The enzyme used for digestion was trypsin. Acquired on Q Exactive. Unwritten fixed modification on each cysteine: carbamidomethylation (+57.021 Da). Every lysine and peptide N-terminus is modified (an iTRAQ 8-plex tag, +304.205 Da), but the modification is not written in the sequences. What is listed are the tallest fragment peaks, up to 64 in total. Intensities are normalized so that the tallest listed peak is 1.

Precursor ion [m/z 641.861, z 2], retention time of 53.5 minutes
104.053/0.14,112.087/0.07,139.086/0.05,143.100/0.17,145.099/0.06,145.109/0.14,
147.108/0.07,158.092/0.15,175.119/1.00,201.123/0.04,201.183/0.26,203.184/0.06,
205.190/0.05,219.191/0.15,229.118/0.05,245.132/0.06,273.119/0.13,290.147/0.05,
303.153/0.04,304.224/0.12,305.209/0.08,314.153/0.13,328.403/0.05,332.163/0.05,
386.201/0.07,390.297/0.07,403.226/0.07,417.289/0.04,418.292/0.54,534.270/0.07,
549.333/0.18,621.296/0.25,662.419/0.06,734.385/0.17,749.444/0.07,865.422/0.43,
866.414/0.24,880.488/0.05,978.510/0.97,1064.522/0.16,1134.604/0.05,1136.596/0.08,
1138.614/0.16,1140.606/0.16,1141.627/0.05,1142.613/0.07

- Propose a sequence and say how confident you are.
  IMIAM[Oxidation]LDR
Estimated probability: 99%

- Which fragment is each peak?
  175.119,y1
290.147,y2
403.226,y3
621.296,y5
734.385,y6
865.422,y7
418.292,b1
549.333,b2
662.419,b3
880.488,b5
158.092,y1-NH3
273.119,y2-NH3
386.201,y3-NH3
390.297,a1
201.123,int LD-CO
229.118,int LD
245.132,int MI
332.163,int IAM[Oxidation]
104.053,imm. M
112.087,imm. R-NH3
305.209,tag ion

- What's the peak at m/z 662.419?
  m/z 662.419 is assigned as b3, that is, the first 3 residues (IMI), charge 1+.

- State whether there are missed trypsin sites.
  No missed sites.

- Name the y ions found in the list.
  y1, y2, y3, y5, y6 and y7.

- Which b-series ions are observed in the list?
  b1, b2, b3 and b5.